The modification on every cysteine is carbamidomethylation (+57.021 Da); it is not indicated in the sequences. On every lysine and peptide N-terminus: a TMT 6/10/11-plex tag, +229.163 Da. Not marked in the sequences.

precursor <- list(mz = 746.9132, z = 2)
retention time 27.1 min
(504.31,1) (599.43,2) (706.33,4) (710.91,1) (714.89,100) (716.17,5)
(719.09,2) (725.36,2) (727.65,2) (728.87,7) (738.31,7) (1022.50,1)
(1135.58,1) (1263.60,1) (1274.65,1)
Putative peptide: QIQNM[Oxidation]EQK
Confidence: 0.90
Calculated mass: 1491.8121 Da; Bonds covered: 1 of 7; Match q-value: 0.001; Protein match: Cilia- and flagella-associated protein 36 (CFAP36, Q96G28); Protein positions: 294-301; Protein's organism: Homo sapiens; Order not shown by the fragments: Q1-E6, Q7-K8
Peak labels: 504.31 y2

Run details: Species sampled: Homo sapiens. Recorded for this sample: fraction: 17. Protein cleavage by trypsin. Mass spectrometer Orbitrap Fusion Lumos, fragmentation CID. Fragments were measured at unit resolution, so match them within 0.5 m/z.